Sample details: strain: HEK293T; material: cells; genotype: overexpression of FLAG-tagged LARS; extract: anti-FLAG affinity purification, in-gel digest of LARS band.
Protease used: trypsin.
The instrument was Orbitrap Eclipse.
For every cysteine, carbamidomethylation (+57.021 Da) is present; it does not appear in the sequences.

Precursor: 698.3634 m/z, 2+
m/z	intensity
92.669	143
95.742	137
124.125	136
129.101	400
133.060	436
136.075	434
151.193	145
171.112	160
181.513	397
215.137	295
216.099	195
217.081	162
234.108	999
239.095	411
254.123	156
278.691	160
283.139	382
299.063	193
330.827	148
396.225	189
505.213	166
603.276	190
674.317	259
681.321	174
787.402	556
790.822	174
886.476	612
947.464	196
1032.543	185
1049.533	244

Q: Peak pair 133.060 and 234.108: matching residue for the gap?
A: Gap: 101.048 | Match: threonine (T) | Residue mass: 101.048

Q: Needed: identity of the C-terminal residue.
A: Asparagine (N).

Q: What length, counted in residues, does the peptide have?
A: It contains 12 residues.

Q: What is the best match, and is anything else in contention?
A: AVLM(+15.99)ENIVYLTN
Chance of being right: 99%

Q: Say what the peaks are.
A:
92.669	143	unknown
95.742	137	unknown
124.125	136	unknown
129.101	400	unknown
133.060	436	y1
136.075	434	immonium Y
151.193	145	unknown
171.112	160	b2
181.513	397	unknown
215.137	295	int. LT
216.099	195	y2-H2O
217.081	162	y2-NH3
234.108	999	y2
239.095	411	unknown
254.123	156	unknown
278.691	160	unknown
283.139	382	unknown
299.063	193	unknown
330.827	148	unknown
396.225	189	unknown
505.213	166	unknown
603.276	190	unknown
674.317	259	b6
681.321	174	unknown
787.402	556	b7
790.822	174	unknown
886.476	612	b8
947.464	196	unknown
1032.543	185	unknown
1049.533	244	b9

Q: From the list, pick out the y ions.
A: y1 and y2.

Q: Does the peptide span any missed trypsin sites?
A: Missed cleavages: none.